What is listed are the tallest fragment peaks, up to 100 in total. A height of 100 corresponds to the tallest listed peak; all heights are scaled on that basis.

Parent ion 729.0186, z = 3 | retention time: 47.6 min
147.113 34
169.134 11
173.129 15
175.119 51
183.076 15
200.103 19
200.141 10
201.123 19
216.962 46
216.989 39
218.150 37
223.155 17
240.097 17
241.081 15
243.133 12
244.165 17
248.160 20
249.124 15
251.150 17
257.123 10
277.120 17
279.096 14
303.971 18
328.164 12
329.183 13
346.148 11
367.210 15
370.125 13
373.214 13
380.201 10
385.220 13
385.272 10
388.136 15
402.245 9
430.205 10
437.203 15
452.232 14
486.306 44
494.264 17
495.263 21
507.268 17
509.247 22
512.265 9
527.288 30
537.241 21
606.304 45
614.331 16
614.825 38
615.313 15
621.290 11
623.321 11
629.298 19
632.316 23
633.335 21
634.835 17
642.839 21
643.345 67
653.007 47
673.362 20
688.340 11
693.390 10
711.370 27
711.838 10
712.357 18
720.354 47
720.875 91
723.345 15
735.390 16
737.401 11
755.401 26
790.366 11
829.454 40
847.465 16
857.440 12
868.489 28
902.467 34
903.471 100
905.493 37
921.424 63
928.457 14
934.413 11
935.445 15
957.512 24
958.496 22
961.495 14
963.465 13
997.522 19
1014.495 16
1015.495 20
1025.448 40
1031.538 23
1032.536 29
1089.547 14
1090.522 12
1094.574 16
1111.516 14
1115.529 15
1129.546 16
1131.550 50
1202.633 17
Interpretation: HIQQVDC[Carbamidomethyl]SGYELEQLHTK 90%
Precursor error: +3.2 ppm; Source protein: Nuclear pore complex protein Nup98-Nup96 (NUP98, E1BCV4); Protein positions: 1687-1704; Taxon: Bos taurus; Order not shown by the fragments: H1-I2, V5-G9, E13-L15
Matched peaks:
| m/z | ion |
|---|---|
| 147.113 | y1 |
| 223.155 | a2 |
| 248.160 | y2 |
| 251.150 | b2 |
| 367.210 | y3-H2O |
| 385.220 | y3 |
| 507.268 | b4 |
| 723.345 | parent-NH3 3+ |
| 737.401 | y6-H2O |
| 755.401 | y6 |
| 868.489 | y7 |
| 997.522 | y8 |
| 1015.495 | y17-H2O 2+ |
| 1025.448 | b9 |

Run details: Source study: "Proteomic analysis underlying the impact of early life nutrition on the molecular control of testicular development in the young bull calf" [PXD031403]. The analysed material came from Bos taurus. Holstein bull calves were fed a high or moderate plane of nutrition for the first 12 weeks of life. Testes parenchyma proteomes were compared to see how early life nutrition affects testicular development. Experimental condition: material: testes parenchyma. Proteolysis: trypsin. The spectra come from Q Exactive, and fragmentation was by HCD.